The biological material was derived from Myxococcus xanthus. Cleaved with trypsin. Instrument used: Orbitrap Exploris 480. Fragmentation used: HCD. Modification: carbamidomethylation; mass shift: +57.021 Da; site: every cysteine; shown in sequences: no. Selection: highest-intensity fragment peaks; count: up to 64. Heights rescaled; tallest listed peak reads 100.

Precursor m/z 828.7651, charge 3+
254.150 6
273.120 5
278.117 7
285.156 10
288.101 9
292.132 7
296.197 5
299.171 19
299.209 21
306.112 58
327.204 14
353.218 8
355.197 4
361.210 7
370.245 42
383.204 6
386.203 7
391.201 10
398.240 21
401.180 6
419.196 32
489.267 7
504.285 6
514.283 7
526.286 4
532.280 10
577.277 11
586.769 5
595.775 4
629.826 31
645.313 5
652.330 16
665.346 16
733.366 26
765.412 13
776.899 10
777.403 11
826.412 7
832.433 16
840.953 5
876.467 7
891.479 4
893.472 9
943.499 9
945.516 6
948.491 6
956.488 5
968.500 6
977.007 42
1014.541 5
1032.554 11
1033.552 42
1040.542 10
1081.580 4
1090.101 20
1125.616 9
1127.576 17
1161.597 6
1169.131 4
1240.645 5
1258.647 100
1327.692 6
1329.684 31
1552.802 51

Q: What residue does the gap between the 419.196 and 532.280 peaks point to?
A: Between the peaks lies a gap of 113.084, matching leucine or isoleucine (L/I), for which the residue mass is 113.084.

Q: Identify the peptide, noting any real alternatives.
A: M(ox)SALLGNTKPGASLSFQLYQDVK (confidence 99%)

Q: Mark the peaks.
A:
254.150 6 unassigned
273.120 5 int GNT
278.117 7 a3
285.156 10 int LGN
288.101 9 b3-H2O
292.132 7 int YQ
296.197 5 unassigned
299.171 19 unassigned
299.209 21 unassigned
306.112 58 b3
327.204 14 unassigned
353.218 8 unassigned
355.197 4 b4-CH4SO
361.210 7 y3
370.245 42 unassigned
383.204 6 unassigned
386.203 7 int LGNT
391.201 10 a4
398.240 21 unassigned
401.180 6 unassigned
419.196 32 b4
489.267 7 y4
504.285 6 a5
514.283 7 unassigned
526.286 4 unassigned
532.280 10 b5
577.277 11 unassigned
586.769 5 unassigned
595.775 4 unassigned
629.826 31 unassigned
645.313 5 unassigned
652.330 16 y5
665.346 16 unassigned
733.366 26 unassigned
765.412 13 y6
776.899 10 y14^2
777.403 11 y14^2 13C
826.412 7 unassigned
832.433 16 y15-NH3^2
840.953 5 y15^2
876.467 7 unassigned
891.479 4 y16^2
893.472 9 y7
943.499 9 unassigned
945.516 6 unassigned
948.491 6 y17^2
956.488 5 unassigned
968.500 6 y18-NH3^2
977.007 42 y18^2
1014.541 5 unassigned
1032.554 11 unassigned
1033.552 42 y19^2
1040.542 10 y8
1081.580 4 y20-NH3^2
1090.101 20 y20^2
1125.616 9 y21^2
1127.576 17 y9
1161.597 6 unassigned
1169.131 4 y22^2
1240.645 5 unassigned
1258.647 100 unassigned
1327.692 6 y11
1329.684 31 unassigned
1552.802 51 y14
Likely also present: GLGVAPESLVGVCLER (2+), giving 327.204 is b4, 398.240 is b5, 577.277 is y4, 733.366 is y6, 945.516 is y8, 1032.554 is y9, 1161.597 is y10, 1258.647 is y11, 1329.684 is y12